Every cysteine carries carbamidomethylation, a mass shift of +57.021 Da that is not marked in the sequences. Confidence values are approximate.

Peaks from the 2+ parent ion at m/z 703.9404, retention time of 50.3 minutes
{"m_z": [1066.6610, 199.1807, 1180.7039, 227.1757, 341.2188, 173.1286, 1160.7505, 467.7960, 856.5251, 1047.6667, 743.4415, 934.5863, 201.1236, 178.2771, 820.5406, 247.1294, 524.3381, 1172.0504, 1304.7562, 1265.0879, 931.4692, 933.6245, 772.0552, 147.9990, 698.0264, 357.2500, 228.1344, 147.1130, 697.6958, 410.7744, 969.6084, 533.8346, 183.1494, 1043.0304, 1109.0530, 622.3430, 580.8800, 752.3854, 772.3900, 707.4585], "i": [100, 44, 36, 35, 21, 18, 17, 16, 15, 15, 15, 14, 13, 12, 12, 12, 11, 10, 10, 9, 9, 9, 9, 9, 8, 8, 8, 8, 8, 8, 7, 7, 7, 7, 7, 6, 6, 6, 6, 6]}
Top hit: LLNPLIRVQLID (prob. 0.99)
Modifications: none; Elemental formula: C65H115N17O17; Calculated mass: 1405.8657 Da; Error: +0.4 ppm; Cleavages seen: 8 of 11; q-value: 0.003; Species: Homo sapiens
Assigned peaks: 199.1807 -> a2, 227.1757 -> b2, 228.1344 -> internal LN, 247.1294 -> y2, 341.2188 -> b3, 410.7744 -> b7^2+, 524.3381 -> b9^2+, 533.8346 -> y9^2+, 580.8800 -> b10^2+, 707.4585 -> internal PLIRVQ, 743.4415 -> y6, 820.5406 -> b7, 856.5251 -> y7, 969.6084 -> y8, 1047.6667 -> b9, 1066.6610 -> y9, 1160.7505 -> b10, 1180.7039 -> y10

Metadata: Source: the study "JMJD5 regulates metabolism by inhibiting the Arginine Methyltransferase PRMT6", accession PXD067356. The study's record names Homo sapiens and Mus musculus. The study asks how the dioxygenase JMJD5 acts on its targets and identifies arginine hydroxylation of ISY1, which then inhibits PRMT6. These runs analyse ISY1 in the presence of wild-type or catalytically dead JMJD5, in triplicate, presumably to detect the JMJD5-dependent hydroxylation. Enzyme used for proteolysis: trypsin. How were the spectra acquired? On Orbitrap Fusion Lumos, using HCD.